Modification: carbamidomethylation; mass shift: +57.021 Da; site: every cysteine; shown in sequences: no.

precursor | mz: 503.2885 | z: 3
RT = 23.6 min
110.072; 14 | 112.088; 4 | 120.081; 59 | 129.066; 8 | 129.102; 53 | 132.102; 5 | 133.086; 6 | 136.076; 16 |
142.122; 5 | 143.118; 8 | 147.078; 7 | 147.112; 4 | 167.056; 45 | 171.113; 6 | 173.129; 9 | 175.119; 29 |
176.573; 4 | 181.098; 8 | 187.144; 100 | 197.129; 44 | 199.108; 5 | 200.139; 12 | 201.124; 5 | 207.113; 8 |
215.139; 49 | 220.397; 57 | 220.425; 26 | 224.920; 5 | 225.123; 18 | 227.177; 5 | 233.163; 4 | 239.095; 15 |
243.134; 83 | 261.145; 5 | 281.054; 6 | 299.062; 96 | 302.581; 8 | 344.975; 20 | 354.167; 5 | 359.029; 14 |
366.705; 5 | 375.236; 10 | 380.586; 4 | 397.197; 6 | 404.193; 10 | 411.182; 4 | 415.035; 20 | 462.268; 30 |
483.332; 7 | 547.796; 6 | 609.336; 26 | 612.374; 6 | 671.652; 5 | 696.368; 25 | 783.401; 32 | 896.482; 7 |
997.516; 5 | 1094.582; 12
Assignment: TIAKPTISSFSSLR
Chance of being right: 99%
Modified residues: none
Precursor error: +2.0 ppm
Intensity explained: 44%
Bond coverage: 9 of 13
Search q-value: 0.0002
Observed mass: 1506.844 Da
Cleavage: one end was not made by the enzyme
Order taken from the database: T1-I2, A3-K4, P5-T6, S12-L13
Fragment assignments:
112.088: R-NH3 immonium
120.081: F immonium
171.113: int PT-CO
173.129: int IS-CO
175.119: y_1
181.098: int PT-H2O
187.144: a_2
197.129: b_2-H2O
199.108: int PT
200.139: int AK
201.124: int IS
215.139: b_2
375.236: y_3
462.268: y_4
547.796: y_10^2+
609.336: y_5
612.374: b_6
696.368: y_6
783.401: y_7
896.482: y_8
1094.582: y_10

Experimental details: Sample organism: Toxoplasma gondii RH. Experimental condition: strain: RH TIR1; material: tachyzoites grown in human foreskin fibroblasts; genotype: VMP1 auxin-inducible degron, HA-tagged; treatment: no auxin (IAA); time: 48 h post-infection; extract: anti-HA immunoprecipitate. The peptides come from proteins digested with trypsin. Mass spectrometer Q Exactive HF, fragmentation HCD.